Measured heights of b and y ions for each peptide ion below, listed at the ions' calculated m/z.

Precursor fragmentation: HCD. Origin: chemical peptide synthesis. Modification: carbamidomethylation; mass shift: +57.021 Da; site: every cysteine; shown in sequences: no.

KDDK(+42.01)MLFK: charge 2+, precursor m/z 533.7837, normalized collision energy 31
147.113	67	y1
244.129	8	b2
265.134	1	b4²⁺
294.181	64	y2
359.156	13	b3
387.197	1	b6²⁺
407.265	21	y3
529.262	15	b4
538.306	12	y4
660.302	39	b5
708.411	23	y5
773.386	53	b6
823.438	33	y6
920.455	26	b7
938.465	100	y7

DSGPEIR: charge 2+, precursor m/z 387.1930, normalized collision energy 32
175.119	29	y1
203.066	13	b2
257.653	90	y4²⁺
286.164	12	y5²⁺
288.203	35	y2
417.246	51	y3
514.298	69	y4
571.320	100	y5
658.352	5	y6

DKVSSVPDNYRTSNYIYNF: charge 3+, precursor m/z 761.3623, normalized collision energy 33
166.086	100	y1
244.129	73	b2
280.129	98	y2
343.198	70	b3
430.230	27	b4
443.193	19	y3
517.262	25	b5
616.330	55	b6
719.340	6	y5
725.352	8	b13²⁺
727.839	8	y11²⁺
782.374	76	b14²⁺
828.410	6	b8
863.905	55	b15²⁺
920.447	20	b16²⁺

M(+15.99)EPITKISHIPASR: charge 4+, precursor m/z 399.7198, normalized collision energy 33
175.119	10	y1
215.624	38	y4²⁺
262.151	7	y2
277.085	5	b2
333.188	24	y3
340.696	2	y6²⁺
384.212	2	y7²⁺
430.241	100	y4
440.754	2	y8²⁺
504.801	1	y9²⁺
543.325	4	y5
555.325	2	y10²⁺
767.416	2	y7
916.481	7	b8

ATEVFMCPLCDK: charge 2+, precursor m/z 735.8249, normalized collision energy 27
147.113	3	y1
173.092	17	b2
262.140	7	y2
302.135	48	b3
401.203	23	b4
422.170	22	y3
535.254	2	y4
535.727	3	y8²⁺
548.271	10	b5
632.307	68	y5
679.312	3	b6
792.338	56	y6
923.378	60	y7
1070.447	100	y8
1169.515	25	y9
1298.558	10	y10

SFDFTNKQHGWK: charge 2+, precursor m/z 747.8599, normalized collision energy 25
147.113	14	y1
235.108	23	b2
333.192	22	y2
350.135	59	b3
390.214	56	y3
497.203	10	b4
499.762	14	y8²⁺
527.273	42	y4
553.257	5	b9²⁺
573.296	100	y9²⁺
581.767	17	b10²⁺
598.251	9	b5
630.810	82	y10²⁺
655.331	27	y5
674.807	55	b11²⁺
704.344	19	y11²⁺
712.294	3	b6
783.426	19	y6
840.389	5	b7
897.469	36	y7
968.447	16	b8
998.517	48	y8
1105.506	38	b9
1145.585	15	y9
1162.528	16	b10
1260.612	26	y10
1348.607	12	b11

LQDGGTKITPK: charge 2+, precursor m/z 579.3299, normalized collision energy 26
147.113	2	y1
242.150	44	b2
244.166	32	y2
345.213	9	y3
357.177	11	b3
401.245	3	y8²⁺
458.297	1	y4
458.759	13	y9²⁺
522.788	34	y10²⁺
700.362	2	b7
744.461	6	y7
801.483	19	y8
813.446	5	b8
914.494	24	b9
916.510	100	y9

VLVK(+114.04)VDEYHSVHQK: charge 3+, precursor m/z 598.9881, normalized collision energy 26
147.113	3	y1
213.160	26	b2
275.171	2	y2
312.228	3	b3
412.230	3	y3
449.730	6	y7²⁺
514.251	4	y8²⁺
554.366	2	b4
571.765	6	y9²⁺
598.331	100	y5
599.317	87	b9²⁺
621.299	15	y10²⁺
735.390	4	y6
742.368	41	y11²⁺
760.896	2	b12²⁺
791.902	89	y12²⁺
848.444	19	y13²⁺
898.453	2	y7
1142.522	2	y9
1241.591	4	y10